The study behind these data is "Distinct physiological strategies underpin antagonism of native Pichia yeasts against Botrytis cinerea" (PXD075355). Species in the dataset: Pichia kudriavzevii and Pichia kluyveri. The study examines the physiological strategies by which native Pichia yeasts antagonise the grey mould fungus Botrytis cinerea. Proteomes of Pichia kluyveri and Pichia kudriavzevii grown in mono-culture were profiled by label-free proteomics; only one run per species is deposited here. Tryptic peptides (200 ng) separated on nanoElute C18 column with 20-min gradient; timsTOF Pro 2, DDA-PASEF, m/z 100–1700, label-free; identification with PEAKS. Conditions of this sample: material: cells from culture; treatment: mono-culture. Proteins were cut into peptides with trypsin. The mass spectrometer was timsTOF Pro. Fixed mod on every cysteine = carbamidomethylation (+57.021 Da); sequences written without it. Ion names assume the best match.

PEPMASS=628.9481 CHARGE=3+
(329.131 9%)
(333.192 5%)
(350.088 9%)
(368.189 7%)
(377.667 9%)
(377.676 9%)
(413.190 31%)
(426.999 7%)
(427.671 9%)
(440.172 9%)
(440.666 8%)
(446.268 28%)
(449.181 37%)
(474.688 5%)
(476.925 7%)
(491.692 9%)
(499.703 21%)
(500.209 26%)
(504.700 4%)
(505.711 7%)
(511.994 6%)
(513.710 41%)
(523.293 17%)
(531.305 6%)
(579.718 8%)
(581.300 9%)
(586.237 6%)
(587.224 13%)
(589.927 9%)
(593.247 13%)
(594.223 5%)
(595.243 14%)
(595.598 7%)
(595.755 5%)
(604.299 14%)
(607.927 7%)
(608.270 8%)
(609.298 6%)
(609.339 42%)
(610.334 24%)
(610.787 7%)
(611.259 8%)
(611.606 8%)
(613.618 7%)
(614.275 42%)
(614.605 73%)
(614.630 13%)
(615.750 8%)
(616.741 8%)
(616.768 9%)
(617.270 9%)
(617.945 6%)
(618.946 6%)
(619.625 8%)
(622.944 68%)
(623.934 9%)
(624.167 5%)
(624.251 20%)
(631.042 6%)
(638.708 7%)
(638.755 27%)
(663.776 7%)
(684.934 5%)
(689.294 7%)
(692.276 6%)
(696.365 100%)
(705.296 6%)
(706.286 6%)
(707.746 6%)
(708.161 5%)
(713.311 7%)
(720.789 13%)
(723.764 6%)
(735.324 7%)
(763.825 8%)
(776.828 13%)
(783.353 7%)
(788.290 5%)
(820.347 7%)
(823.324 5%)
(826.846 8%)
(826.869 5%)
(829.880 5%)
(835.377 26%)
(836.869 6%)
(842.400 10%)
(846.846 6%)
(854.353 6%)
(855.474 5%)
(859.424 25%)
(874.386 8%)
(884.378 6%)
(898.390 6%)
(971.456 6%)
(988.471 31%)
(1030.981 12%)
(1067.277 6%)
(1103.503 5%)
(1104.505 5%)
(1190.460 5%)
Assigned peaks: 333.192 [y3]; 446.268 [y4]; 609.339 [y5]; 696.365 [y6]; 859.424 [y7]; 988.471 [y8]; 735.324 [y12^2]; 835.377 [y14^2]; 842.400 [y7-NH3]; 971.456 [y8-NH3]; 783.353 [y13-NH3^2]; 826.869 [y14-NH3^2]; 622.944 [parent-H2O^3]
Proposed peptides:
* TNSLISQDEYSYISAR with a calcium ion in place of two protons (+37.947 Da); the site is not settled	90%
Species: Pichia kluyveri